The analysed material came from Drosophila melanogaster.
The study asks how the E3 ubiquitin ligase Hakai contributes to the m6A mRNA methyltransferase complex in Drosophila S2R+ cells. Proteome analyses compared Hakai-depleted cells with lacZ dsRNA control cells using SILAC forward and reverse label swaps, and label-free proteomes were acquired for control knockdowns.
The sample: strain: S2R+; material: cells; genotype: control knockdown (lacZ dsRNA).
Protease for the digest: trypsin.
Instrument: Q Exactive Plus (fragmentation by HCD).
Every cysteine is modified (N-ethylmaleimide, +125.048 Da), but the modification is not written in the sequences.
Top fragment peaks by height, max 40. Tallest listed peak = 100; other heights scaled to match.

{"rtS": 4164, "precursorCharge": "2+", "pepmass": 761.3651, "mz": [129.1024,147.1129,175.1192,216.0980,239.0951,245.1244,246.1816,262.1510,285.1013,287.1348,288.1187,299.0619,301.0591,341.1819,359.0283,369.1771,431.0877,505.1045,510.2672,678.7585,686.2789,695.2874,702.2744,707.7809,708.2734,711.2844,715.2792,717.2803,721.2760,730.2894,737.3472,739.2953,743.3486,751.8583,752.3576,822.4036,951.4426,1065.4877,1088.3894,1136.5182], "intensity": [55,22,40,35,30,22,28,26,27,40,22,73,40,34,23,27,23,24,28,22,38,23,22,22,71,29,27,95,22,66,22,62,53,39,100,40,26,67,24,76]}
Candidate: QSAVANESGTMAEVK
Assignment confidence: very high
Other possibilities: none
Molecular formula: C61H104N18O25S; Calculated mass: 1520.7141 Da; Mass error: +1.0 ppm; Share of listed intensity explained: 33%; Protein's organism: Drosophila melanogaster
Ion assignments: y(1)-H2O (129.1024), y(1) (147.1129), b(2) (216.0980), y(2) (246.1816), b(3) (287.1348), b(4)-NH3 (369.1771), prec-H2O²⁺ (752.3576), y(8) (822.4036), y(9) (951.4426), y(10) (1065.4877), y(11) (1136.5182)